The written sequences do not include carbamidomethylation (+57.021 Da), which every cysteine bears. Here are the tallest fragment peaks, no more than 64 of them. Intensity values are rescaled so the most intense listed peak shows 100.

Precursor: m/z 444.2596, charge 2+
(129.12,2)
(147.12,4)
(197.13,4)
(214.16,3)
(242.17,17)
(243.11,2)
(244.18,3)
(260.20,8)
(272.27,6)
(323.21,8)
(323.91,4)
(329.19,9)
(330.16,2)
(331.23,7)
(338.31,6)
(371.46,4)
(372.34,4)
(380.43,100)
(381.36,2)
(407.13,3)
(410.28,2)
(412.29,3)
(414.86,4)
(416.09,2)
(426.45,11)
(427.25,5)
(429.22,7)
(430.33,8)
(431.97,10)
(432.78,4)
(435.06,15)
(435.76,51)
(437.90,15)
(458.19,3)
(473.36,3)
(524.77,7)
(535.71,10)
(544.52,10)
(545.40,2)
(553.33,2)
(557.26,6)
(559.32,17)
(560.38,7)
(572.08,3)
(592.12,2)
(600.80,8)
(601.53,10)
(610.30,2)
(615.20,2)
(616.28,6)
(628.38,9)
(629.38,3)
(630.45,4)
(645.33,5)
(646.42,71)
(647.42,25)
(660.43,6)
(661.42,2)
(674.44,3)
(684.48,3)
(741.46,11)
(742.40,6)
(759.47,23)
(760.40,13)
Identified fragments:
  147.12 y1+ +K
  260.20 y2+ +L
  331.23 y3+ +A
  430.33 y4+ +V
  559.32 y5+ +E
  646.42 y6+ +S
  759.47 y7+ +I
  380.43 y7++
  242.17 b3+ +GAI
  329.19 b4+ +S
  458.19 b5+ +E
  557.26 b6+ +V
  628.38 b7+ +A
  741.46 b8+ +L
  412.29 y4-H2O+
  610.30 b7-H2O+
  214.16 a3+
  435.76 p-H2O++
  560.38 y5+ M+1
  647.42 y6+ M+1
  760.40 y7+ M+1
Possible identities:
- GAISEVALK, almost certain, 99%
PTMs: none | Elemental formula: C39H70N10O13 | Calculated monoisotopic mass: 886.5124 Da | Precursor mass error: -8.7 ppm | Bonds covered: 7 of 8

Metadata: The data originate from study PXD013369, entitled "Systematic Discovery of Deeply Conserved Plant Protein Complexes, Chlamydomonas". Sample source (organism): Chlamydomonas reinhardtii. Recorded for this sample: run type: fraction series; strain: UTEX 2337 (cell wall-less); material: whole cells; extract: nuclear extract (CelLytic PN kit); method: size exclusion fractionation (BioSep-SEC-s4000), Orbitrap Fusion; fraction: 34. Enzyme used for proteolysis: trypsin. Fragment tolerance: 0.5 m/z.